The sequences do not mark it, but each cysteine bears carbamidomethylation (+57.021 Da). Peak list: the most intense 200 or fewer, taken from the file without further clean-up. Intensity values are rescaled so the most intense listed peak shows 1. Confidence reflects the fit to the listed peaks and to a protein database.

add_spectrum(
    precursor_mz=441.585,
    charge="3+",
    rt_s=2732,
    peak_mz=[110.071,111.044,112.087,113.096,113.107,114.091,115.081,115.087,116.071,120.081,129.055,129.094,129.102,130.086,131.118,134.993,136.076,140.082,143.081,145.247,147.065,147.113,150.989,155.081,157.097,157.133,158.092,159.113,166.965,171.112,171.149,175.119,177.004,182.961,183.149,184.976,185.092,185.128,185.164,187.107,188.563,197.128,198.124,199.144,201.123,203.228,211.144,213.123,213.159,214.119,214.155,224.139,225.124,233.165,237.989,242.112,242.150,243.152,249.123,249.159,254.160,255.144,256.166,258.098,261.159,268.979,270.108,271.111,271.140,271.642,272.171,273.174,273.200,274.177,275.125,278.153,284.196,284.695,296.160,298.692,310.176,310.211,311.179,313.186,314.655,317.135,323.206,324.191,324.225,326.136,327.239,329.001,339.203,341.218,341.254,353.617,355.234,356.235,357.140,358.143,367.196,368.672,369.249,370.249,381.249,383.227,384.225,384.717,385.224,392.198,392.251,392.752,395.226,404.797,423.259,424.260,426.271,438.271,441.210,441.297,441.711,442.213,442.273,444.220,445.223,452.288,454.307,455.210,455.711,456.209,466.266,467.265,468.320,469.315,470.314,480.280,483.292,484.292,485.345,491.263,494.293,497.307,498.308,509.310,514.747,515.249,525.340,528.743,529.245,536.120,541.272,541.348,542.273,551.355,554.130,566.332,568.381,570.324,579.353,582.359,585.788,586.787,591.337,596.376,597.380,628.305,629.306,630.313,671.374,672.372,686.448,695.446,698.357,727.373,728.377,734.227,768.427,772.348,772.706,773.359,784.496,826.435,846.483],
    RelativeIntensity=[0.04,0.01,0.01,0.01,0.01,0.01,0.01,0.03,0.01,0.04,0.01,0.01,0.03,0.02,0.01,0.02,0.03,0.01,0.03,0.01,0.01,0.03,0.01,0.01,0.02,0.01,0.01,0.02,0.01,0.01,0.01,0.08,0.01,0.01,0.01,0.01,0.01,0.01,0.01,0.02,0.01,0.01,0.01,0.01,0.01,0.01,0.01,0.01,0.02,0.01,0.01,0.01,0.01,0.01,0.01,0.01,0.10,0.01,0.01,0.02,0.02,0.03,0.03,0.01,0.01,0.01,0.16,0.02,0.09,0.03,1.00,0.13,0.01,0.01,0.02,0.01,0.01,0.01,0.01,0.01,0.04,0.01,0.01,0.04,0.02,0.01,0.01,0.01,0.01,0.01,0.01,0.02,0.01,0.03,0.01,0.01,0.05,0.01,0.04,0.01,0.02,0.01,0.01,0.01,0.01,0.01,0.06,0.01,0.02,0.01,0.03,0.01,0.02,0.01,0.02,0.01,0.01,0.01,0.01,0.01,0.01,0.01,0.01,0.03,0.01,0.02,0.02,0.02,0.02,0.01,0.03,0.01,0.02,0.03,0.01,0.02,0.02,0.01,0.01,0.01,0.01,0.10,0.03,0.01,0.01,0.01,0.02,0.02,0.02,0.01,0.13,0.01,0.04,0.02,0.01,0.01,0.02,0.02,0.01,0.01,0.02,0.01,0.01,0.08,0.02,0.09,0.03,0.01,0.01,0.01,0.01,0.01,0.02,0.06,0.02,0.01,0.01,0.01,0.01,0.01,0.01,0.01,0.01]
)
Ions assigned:
m/z 175.119: y1 +R
m/z 272.171: y2 +P
m/z 444.220: y4 +GD
m/z 541.272: y5 +P
m/z 271.140: y5 2+
m/z 628.305: y6 +S
m/z 314.655: y6 2+
m/z 727.373: y7 +V
m/z 826.435: y8 +V
m/z 143.081: b2 +AA
m/z 256.166: b3 +L
m/z 384.225: b4 +Q
m/z 497.307: b5 +L
m/z 596.376: b6 +V
m/z 695.446: b7 +V
m/z 158.092: y1-NH3
m/z 254.160: y2-H2O
m/z 255.144: y2-NH3
m/z 367.196: b4-NH3
m/z 480.280: b5-NH3
m/z 579.353: b6-NH3
m/z 115.087: a2
m/z 469.315: a5
m/z 568.381: a6
m/z 155.081: PG internal
m/z 157.097: SP-CO internal
m/z 157.133: AL-CO internal
m/z 159.113: VS-CO internal
m/z 171.149: VV-CO internal
m/z 185.092: SP internal
m/z 185.128: AL internal
m/z 185.164: LV-CO internal
m/z 187.107: VS internal
m/z 199.144: VV internal
m/z 213.159: LV internal
m/z 214.155: LQ-CO internal
m/z 242.112: SPG internal
m/z 242.150: LQ internal
m/z 270.108: PGD internal
m/z 313.186: ALQ internal
m/z 341.218: QLV internal
m/z 355.234: LQL internal
m/z 357.140: SPGD internal
m/z 383.227: VVSP internal
m/z 426.271: ALQL internal
m/z 112.087: immonium R-NH3
m/z 243.152: LQ internal isotope
m/z 271.111: PGD internal isotope
m/z 271.642: y5 2+ isotope
m/z 273.174: y2 isotope
m/z 274.177: y2 2nd isotope
m/z 356.235: LQL internal isotope
m/z 358.143: SPGD internal isotope
m/z 385.224: b4 isotope
m/z 445.223: y4 isotope
m/z 470.314: a5 isotope
m/z 498.308: b5 isotope
m/z 542.273: y5 isotope
m/z 597.380: b6 isotope
m/z 629.306: y6 isotope
m/z 630.313: y6 2nd isotope
m/z 728.377: y7 isotope
Best match: AALQLVVSPGDPR
Confidence: confident, 99%
PTMs: none | Formula: C58H99N17O18 | From protein: Serine/threonine-protein kinase PAK 5 (PAK5, Q9P286) | Protein positions: 434-446 | Order taken from the database: G10-D11

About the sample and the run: Sample species: Homo sapiens. Enzyme used for proteolysis: trypsin. Fragmentation | HCD.